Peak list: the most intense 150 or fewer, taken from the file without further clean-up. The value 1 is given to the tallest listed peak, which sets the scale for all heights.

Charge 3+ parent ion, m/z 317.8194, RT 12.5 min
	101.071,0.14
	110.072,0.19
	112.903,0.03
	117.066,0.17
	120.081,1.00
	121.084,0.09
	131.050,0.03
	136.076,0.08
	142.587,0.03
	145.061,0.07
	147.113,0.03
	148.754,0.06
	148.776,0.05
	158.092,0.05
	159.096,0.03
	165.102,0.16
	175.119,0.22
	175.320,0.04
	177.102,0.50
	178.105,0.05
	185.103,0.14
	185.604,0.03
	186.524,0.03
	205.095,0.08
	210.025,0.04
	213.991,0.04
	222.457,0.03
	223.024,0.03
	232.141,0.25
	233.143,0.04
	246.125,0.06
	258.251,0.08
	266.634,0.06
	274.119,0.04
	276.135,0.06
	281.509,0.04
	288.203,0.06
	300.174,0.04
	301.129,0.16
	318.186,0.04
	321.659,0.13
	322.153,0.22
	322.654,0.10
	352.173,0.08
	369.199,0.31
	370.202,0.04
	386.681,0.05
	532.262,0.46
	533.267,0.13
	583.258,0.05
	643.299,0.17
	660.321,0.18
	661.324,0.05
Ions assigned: imm. Q = 101.071, imm. H = 110.072, a2 = 117.066, imm. F = 120.081, imm. F+i = 121.084, imm. Y = 136.076, b2 = 145.061, y1-17 = 158.092, y1 = 175.119, int GF-28 = 177.102, int GF-28+i = 178.105, y3^2 = 185.103, y3^2+i = 185.604, int GF = 205.095, y2 = 232.141, y2+i = 233.143, y4^2 = 266.634, b3-18 = 274.119, int FQ = 276.135, int YH = 301.129, y5-17^2 = 322.153, y5-17^2+i = 322.654, y3-17 = 352.173, y3 = 369.199, y3+i = 370.202, y4 = 532.262, y4+i = 533.267, y5-17 = 643.299, y5 = 660.321, y5+i = 661.324
Sequence: SGFQYHGR
Reliability: 0.99
Molecular formula: C42H58N14O12
Precursor mass error: +0.5 ppm
Matched intensity: 82%
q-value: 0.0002
Protein match: Large ribosomal subunit protein uL18 (rplR, Q9KP00)
Organism: Vibrio cholerae
Precursor neutral mass: 950.436 Da
Order not fixed by the main ion series: S1-G2

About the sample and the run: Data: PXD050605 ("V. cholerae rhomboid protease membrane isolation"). Source species: Vibrio cholerae O1 biovar El Tor str. N16961. Sample conditions: strain: N16961; material: membrane fraction; fraction: gel band 10. Digestion was done with trypsin. Instrument used: Orbitrap Fusion Lumos.